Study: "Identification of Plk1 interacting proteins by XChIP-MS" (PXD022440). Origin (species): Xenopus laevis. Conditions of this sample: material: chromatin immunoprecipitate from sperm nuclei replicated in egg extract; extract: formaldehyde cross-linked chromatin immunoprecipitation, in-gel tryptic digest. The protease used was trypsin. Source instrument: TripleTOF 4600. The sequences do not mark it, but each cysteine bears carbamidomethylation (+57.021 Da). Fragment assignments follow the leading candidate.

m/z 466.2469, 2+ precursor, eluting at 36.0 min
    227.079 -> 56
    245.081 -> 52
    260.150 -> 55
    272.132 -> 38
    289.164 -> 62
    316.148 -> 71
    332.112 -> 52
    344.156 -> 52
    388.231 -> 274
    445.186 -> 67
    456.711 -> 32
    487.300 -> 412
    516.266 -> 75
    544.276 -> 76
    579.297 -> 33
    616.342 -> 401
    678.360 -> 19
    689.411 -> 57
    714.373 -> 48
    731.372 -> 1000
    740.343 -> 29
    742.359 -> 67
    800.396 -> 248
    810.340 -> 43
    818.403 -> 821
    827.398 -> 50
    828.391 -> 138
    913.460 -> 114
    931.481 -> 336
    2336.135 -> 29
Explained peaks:
272.132 y2-NH3
289.164 y2
316.148 b3
332.112 int. SDE
388.231 y3
445.186 b4
487.300 y4
616.342 y5
731.372 y6
740.343 b7-NH3
800.396 y7-H2O
818.403 y7
931.481 prec
Best hit: LSDEVVNR (99%)
PTMs: none | Formula: C38H66N12O15 | Calculated mass: 930.4771 Da | Precursor mass error: +2.3 ppm | Bond coverage: 6 of 7 | Precursor neutral mass: 930.479 Da